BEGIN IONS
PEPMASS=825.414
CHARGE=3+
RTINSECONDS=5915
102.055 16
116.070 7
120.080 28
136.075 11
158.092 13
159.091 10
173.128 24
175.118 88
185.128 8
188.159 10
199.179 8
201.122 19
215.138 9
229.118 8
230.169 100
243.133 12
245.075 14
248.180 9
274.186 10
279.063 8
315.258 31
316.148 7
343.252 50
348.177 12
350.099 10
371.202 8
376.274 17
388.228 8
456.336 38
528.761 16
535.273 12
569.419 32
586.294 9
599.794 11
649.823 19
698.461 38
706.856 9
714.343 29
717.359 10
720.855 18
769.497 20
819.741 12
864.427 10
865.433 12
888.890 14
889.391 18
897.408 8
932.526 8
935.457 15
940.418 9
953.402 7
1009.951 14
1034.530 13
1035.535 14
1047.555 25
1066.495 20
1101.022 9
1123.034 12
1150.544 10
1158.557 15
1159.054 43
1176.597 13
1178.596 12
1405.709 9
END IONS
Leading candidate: [TMT6plex]-LLLEAM[Oxidation]DELEVAFNNTNVR with a potassium ion in place of a proton (+37.956 Da) (unlocalised) 0.90
Species: Mus musculus
Ions assigned: 230.169 -> whole tag | 175.118 -> y1 | 343.252 -> b1 | 456.336 -> b2 | 698.461 -> b4 | 569.419 -> b3 | 315.258 -> a1 | 120.080 -> immonium F | 769.497 -> b5 | 201.122 -> int EV-CO | 102.055 -> immonium E | 935.457 -> y8 | 1035.535 -> y9 M+1 | 1009.951 -> y17^2 | 1034.530 -> y9 | 158.092 -> y1-NH3 | 243.133 -> int LE | 864.427 -> y7 | 717.359 -> y6 | 274.186 -> y2 | 586.294 -> y5-NH3 | 215.138 -> int LE-CO | 1405.709 -> y12 | 371.202 -> y3-NH3 | 388.228 -> y3 | 229.118 -> int EV | 953.402 -> y16^2

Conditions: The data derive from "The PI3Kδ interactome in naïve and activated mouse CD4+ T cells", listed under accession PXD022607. The biological source of the sample is Mus musculus. Experimental condition: material: CD4+ T cell blasts; extract: streptavidin affinity purification; mixed: p110δ-AviTag vs control pull-down, unstimulated vs TCR-stimulated. For digestion, trypsin was used. Peptides were fragmented with HCD and the spectra were recorded on Q Exactive Plus.